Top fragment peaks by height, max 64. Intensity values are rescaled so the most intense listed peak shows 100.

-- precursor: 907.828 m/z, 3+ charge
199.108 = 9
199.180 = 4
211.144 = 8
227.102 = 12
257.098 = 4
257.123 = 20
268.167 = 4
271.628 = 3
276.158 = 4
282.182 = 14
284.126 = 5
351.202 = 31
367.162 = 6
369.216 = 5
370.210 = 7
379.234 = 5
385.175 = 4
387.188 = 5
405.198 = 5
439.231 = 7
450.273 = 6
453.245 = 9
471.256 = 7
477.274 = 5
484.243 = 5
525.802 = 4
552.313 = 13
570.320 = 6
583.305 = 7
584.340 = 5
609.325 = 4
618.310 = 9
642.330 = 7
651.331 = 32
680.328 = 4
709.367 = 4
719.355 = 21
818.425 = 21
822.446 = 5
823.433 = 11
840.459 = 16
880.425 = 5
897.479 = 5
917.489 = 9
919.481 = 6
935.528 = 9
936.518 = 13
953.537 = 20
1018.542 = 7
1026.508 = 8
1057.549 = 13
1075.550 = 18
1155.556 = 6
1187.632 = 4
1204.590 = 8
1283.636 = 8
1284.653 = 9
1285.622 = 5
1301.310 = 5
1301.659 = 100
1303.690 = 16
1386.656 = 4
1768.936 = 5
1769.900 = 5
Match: NAALTVGNVLPLASVPEGTVVTNVEEK
Conf.: 0.99
Modified residues: none
Elemental formula: C119H201N31O41
Backbone bonds with an ion: 16 of 26
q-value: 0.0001
Measured neutral mass: 2720.462 Da
Order not shown by the fragments: N1-A3, G7-V9, P11-V15, N23-V24, E26-K27
Fragment annotation:
* 199.108 = internal PE-CO
* 211.144 = internal LP
* 227.102 = internal PE
* 257.123 = b_3
* 276.158 = y_2
* 282.182 = internal PLA
* 284.126 = internal PEG
* 369.216 = internal PLAS
* 370.210 = b_4
* 387.188 = y_3-H2O
* 405.198 = y_3
* 453.245 = b_5-H2O
* 471.256 = b_5
* 484.243 = internal PEGTV
* 552.313 = b_6-H2O
* 570.320 = b_6
* 583.305 = internal PEGTVV
* 609.325 = b_7-H2O
* 618.310 = y_5
* 642.330 = y_12-H2O²⁺
* 651.331 = y_12²⁺
* 719.355 = y_6
* 818.425 = y_7
* 822.446 = b_9-H2O
* 823.433 = b_9-NH3
* 840.459 = b_9
* 917.489 = y_8
* 935.528 = b_10-H2O
* 936.518 = b_10-NH3
* 953.537 = b_10
* 1018.542 = y_9
* 1057.549 = y_10-H2O
* 1075.550 = y_10
* 1204.590 = y_11
* 1283.636 = y_12-H2O
* 1284.653 = y_12-NH3
* 1301.659 = y_12
* 1768.936 = y_17

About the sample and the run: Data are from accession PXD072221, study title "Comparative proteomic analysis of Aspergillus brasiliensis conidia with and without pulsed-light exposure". Taxon: Aspergillus brasiliensis CBS 101740. Proteins were digested with trypsin. The instrument used was Q Exactive HF.